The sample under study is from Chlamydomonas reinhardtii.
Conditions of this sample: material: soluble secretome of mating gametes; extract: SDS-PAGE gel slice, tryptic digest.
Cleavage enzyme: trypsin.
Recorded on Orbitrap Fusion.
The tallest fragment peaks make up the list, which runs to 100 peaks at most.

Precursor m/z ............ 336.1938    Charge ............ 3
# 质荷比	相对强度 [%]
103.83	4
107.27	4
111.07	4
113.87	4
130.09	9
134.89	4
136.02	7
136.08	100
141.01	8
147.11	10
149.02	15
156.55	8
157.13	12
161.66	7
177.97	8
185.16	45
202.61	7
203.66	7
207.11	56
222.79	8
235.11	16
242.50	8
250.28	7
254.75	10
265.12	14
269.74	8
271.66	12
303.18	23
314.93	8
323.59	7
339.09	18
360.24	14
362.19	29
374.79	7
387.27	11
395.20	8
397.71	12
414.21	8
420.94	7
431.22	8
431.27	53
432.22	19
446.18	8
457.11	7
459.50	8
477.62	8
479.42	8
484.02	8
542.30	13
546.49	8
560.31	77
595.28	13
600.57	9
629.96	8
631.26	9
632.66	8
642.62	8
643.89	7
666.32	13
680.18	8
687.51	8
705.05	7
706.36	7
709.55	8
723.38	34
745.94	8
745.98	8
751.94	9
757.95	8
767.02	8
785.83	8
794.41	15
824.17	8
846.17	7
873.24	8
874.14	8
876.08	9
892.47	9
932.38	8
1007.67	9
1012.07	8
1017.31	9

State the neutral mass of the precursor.
Mass (neutral) 1005.560 Da, computed as (m/z − 1.00728) × 3.

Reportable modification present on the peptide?
None to report.

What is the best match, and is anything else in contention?
VLAYEAGRK (0.99)

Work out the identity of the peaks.
y1 at 147.11, y3 at 360.24, y4 at 431.27, y5 at 560.31, y6 at 723.38, y6(2+) at 362.19, y7 at 794.41, y7(2+) at 397.71, y1-17 at 130.09, y5-18 at 542.30, y5-18(2+) at 271.66, a2 at 185.16, internal AY-28 at 207.11, internal AY at 235.11, internal EAGR at 414.21, immonium Y at 136.08

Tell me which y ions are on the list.
y1, y3, y4, y5, y6 and y7.